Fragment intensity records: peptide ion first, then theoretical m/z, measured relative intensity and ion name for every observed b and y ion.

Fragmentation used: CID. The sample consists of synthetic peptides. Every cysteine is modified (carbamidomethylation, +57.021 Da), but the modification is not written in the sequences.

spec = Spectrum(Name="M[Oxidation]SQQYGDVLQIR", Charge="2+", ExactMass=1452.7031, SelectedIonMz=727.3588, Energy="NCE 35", masses=np.array([235.075,288.203,363.133,416.262,482.267,491.192,529.346,546.296,610.325,628.414,654.255,711.277,743.441,800.462,826.304,925.372,963.526,1038.456,1091.584,1166.515,1219.643,1279.599,1306.675]), heights=np.array([40,200,140,470,10,200,589,20,150,280,360,40,140,999,120,190,709,220,400,160,70,200,20]), annotation=["b2","y2","b3","y3","y8²⁺","b4","y4","y9²⁺","y10²⁺","y5","b5","b6","y6","y7","b7","b8","y8","b9","y9","b10","y10","b11","y11"])

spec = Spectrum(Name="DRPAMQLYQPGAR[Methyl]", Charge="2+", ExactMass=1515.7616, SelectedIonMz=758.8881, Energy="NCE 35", masses=np.array([272.135,414.246,542.305,623.324,699.324,701.375,705.368,812.408,818.452,946.510,975.472,1077.551,1103.530,1245.641,1328.642]), heights=np.array([20,30,10,10,10,999,30,10,20,20,20,10,70,110,30]), annotation=["b2","y4","y5","y11²⁺","b6","y12²⁺","y6","b7","y7","y8","b8","y9","b9","y11","b12"])

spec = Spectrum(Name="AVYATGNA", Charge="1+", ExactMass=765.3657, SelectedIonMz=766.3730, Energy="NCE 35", masses=np.array([261.119,334.176,362.167,405.213,433.204,506.261,563.282,596.267,677.325,695.336]), heights=np.array([20,90,350,230,460,460,519,999,809,20]), annotation=["y3","b3","y4","b4","y5","b5","b6","y6","b7","y7"])

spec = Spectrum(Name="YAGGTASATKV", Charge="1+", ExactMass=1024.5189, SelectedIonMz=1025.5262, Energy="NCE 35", masses=np.array([347.229,349.151,418.266,450.198,505.298,521.235,576.335,608.267,677.383,679.305,734.404,780.352,791.426,862.463,908.447]), heights=np.array([96,41,164,68,410,137,274,110,123,233,287,370,999,96,999]), annotation=["y3","b4","y4","b5","y5","b6","y6","b7","y7","b8","y8","b9","y9","y10","b10"])

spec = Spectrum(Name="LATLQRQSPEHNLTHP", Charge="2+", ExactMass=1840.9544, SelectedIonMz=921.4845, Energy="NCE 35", masses=np.array([581.304,631.336,658.329,683.420,688.357,718.363,744.900,778.900,795.423,811.478,829.424,847.406,863.953,864.942,898.510,944.458,995.563,1124.606,1261.665,1375.708,1488.792,1589.839]), heights=np.array([30,50,10,30,40,40,100,30,170,50,60,30,999,180,120,50,20,120,60,30,30,50]), annotation=["y5","b11²⁺","y11²⁺","b6","b12²⁺","y6","b13²⁺","y13²⁺","b14²⁺","b7","y14²⁺","y7","b15²⁺","y15²⁺","b8","y8","b9","b10","b11","b12","b13","b14"])

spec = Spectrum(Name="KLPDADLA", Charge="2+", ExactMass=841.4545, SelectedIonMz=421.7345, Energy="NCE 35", masses=np.array([203.139,242.186,318.166,320.669,339.239,377.211,389.203,454.266,504.230,525.303,601.283,640.330,714.367,753.414]), heights=np.array([90,250,50,20,30,899,40,40,40,110,370,579,20,999]), annotation=["y2","b2","y3","b6²⁺","b3","b7²⁺","y4","b4","y5","b5","y6","b6","y7","b7"])